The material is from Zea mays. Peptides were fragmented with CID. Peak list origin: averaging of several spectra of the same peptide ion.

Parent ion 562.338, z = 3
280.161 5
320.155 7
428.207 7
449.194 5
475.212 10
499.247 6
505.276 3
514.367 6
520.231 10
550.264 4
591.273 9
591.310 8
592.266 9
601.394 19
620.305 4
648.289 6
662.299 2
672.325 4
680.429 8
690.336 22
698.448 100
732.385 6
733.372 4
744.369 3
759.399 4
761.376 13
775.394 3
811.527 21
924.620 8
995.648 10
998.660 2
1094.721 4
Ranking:
* AADLGYVAILPSLLLR (confident)
PTMs: none; Molecular formula: C79H133N19O21; Calculated mass: 1683.9923 Da; Cleavages seen: 8 of 15
Annotated peaks: 320.155 (internal GYV), 428.207 (b5), 449.194 (internal DLGY), 514.367 (y4), 591.273 (b6), 601.394 (y5), 672.325 (b7-H2O), 680.429 (y6-H2O), 690.336 (b7), 698.448 (y6), 733.372 (a8), 761.376 (b8), 811.527 (y7), 924.620 (y8), 995.648 (y9), 1094.721 (y10)